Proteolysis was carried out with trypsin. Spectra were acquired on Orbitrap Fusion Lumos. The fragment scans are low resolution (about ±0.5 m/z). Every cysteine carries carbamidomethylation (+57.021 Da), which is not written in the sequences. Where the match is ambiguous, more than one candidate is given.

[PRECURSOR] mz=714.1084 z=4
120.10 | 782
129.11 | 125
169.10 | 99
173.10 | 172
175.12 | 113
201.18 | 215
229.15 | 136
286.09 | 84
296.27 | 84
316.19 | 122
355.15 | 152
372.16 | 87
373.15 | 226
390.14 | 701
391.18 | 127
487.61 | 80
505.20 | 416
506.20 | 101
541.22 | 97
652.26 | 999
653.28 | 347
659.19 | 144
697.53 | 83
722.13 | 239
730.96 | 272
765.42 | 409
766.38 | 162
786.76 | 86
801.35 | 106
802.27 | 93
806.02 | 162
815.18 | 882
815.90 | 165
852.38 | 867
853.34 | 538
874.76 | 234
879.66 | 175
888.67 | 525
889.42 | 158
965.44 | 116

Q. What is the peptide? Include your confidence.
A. KQDASEKDSVPMGSPAFLLSLFDGGTR [0.99]

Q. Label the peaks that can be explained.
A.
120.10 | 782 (imm(F))
129.11 | 125 (b2^2)
169.10 | 99 (unknown)
173.10 | 172 (unknown)
175.12 | 113 (y1)
201.18 | 215 (unknown)
229.15 | 136 (a2)
286.09 | 84 (unknown)
296.27 | 84 (unknown)
316.19 | 122 (y3-17)
355.15 | 152 (b3-17)
372.16 | 87 (b3)
373.15 | 226 (y4-17)
390.14 | 701 (y4)
391.18 | 127 (y4+i)
487.61 | 80 (b14^3)
505.20 | 416 (y5)
506.20 | 101 (y5+i)
541.22 | 97 (unknown)
652.26 | 999 (y6)
653.28 | 347 (y6+i)
659.19 | 144 (b6)
697.53 | 83 (y13^2)
722.13 | 239 (unknown)
730.96 | 272 (b14^2)
765.42 | 409 (y7)
766.38 | 162 (y7+i)
786.76 | 86 (unknown)
801.35 | 106 (unknown)
802.27 | 93 (unknown)
806.02 | 162 (b16-18^2)
815.18 | 882 (b16^2)
815.90 | 165 (unknown)
852.38 | 867 (y8)
853.34 | 538 (y8+i)
874.76 | 234 (unknown)
879.66 | 175 (unknown)
888.67 | 525 (b17^2)
889.42 | 158 (unknown)
965.44 | 116 (y9)

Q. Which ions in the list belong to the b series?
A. b2, b3, b6, b14, b16 and b17.